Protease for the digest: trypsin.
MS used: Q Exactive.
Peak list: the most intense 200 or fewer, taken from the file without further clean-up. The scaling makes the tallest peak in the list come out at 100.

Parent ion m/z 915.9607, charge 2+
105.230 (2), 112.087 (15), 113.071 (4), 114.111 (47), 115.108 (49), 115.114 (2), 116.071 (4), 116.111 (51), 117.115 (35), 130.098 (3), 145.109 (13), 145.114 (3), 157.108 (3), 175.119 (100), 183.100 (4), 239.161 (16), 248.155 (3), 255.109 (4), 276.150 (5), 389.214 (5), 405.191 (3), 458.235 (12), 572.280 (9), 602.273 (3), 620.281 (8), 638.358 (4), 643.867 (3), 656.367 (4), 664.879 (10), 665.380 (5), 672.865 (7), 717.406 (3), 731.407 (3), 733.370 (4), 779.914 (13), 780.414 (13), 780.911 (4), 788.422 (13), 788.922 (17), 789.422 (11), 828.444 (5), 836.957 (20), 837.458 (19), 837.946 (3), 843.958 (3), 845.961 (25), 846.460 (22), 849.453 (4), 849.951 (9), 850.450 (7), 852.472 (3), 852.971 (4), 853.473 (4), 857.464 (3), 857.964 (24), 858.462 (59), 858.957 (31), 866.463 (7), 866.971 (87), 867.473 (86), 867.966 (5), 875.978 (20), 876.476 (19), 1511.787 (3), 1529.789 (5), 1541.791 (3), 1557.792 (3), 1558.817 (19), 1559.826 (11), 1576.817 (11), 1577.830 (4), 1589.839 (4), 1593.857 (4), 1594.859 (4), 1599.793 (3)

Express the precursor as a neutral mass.
1829.907 Da = 2 × (m/z − 1.00728).

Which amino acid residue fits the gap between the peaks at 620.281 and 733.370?
Delta = 113.089; match: leucine or isoleucine (L/I) (residue mass 113.084).

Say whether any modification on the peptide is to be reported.
Yes, record an iTRAQ 4-plex tag on the N-terminus, an iTRAQ 4-plex tag on K6 and phosphorylation on S9.

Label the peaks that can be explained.
175.119,y1
389.214,y3
276.150,b1
405.191,b2
620.281,b4
733.370,b5
638.358,b8^2+
157.108,y1-H2O
458.235,y4-H3PO4
572.280,y5-H3PO4
664.879,y10-H3PO4^2+
602.273,b4-H2O
672.865,b9-H3PO4^2+
1558.817,b11-H3PO4
779.914,b11-H3PO4^2+
248.155,a1
866.971,prec-H3PO4^2+
112.087,Imm-R-NH3
145.109,intact tag
114.111,reporter
115.108,reporter
115.114,reporter
116.111,reporter
117.115,reporter
665.380,y10-H3PO4^2+ M+1
780.414,b11-H3PO4^2+ M+1
780.911,b11-H3PO4^2+ M+2
867.473,prec-H3PO4^2+ M+1
1559.826,b11-H3PO4 M+1

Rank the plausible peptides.
[iTRAQ4plex]-MESQLK[iTRAQ4plex]RNS[Phospho]VDR (confidence 0.99)

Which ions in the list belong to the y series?
y1 and y3.

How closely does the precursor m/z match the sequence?
The calculated m/z equals 915.9604; accordingly, the error equals +0.3 ppm.